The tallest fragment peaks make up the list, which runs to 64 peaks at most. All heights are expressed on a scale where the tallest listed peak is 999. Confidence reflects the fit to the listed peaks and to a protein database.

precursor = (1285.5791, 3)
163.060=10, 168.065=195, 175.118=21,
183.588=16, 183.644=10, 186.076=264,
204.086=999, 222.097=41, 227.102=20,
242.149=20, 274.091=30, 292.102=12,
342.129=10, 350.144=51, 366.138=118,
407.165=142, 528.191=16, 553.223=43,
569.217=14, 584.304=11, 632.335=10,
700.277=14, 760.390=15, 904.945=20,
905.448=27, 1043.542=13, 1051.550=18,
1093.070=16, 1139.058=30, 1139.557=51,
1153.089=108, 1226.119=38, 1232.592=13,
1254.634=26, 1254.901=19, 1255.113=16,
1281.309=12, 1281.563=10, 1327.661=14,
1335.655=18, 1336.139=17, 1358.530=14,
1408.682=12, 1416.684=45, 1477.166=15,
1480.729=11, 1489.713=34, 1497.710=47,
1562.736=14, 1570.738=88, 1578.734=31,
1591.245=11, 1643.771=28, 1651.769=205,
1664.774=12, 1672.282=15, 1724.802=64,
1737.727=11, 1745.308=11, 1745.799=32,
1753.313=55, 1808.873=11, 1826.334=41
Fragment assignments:
175.12  y1
632.34  y5
760.39  y6
242.15  b2
584.30  b5
168.07  HexNAc-2H2O
186.08  HexNAc-H2O
204.09  HexNAc
366.14  HexHexNAc
528.19  Hex2HexNAc
1051.55  Y0^2+
1153.09  Y1^2+
1226.12  Y1+Fuc^2+
1254.63  Y2^2+
1327.66  Y2+Fuc^2+
1335.66  Y3^2+
1416.68  Y4^2+
1497.71  Y5^2+
Leading candidate: LQQDVLQFQKNQTNLER with an N-glycan of about 1753 Da, composition not settled (confidence 0.90)

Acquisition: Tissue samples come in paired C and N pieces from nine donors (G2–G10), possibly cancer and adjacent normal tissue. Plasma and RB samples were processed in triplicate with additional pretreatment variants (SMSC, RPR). Cleaved with trypsin. The peptide ions were fragmented by HCD.